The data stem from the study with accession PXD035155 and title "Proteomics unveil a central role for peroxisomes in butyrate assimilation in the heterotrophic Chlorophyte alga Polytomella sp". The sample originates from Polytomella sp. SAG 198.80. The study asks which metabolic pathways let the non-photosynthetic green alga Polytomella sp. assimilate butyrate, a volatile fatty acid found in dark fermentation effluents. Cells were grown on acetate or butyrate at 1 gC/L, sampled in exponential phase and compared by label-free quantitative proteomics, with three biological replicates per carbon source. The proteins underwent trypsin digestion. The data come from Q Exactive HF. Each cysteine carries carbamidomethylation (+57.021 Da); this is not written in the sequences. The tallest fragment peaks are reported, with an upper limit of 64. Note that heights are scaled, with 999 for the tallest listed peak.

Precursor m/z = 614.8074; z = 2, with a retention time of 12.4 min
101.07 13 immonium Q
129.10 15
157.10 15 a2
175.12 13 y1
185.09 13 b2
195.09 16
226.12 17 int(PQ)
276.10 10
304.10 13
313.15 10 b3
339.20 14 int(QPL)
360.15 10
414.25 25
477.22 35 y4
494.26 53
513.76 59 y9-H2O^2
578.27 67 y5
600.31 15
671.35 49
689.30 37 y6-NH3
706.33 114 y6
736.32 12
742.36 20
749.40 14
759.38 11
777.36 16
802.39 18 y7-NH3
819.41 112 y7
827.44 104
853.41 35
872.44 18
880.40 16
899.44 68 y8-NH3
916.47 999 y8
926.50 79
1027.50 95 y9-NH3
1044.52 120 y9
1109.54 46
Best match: SPQPLQTGMNR
Posterior probability: 0.99
Modified residues: none
Calculated monoisotopic mass: 1227.6030 Da
Precursor mass error: -2.2 ppm
Neutral mass: 1227.600 Da
Order not shown by the fragments: S1-P2, G8-N10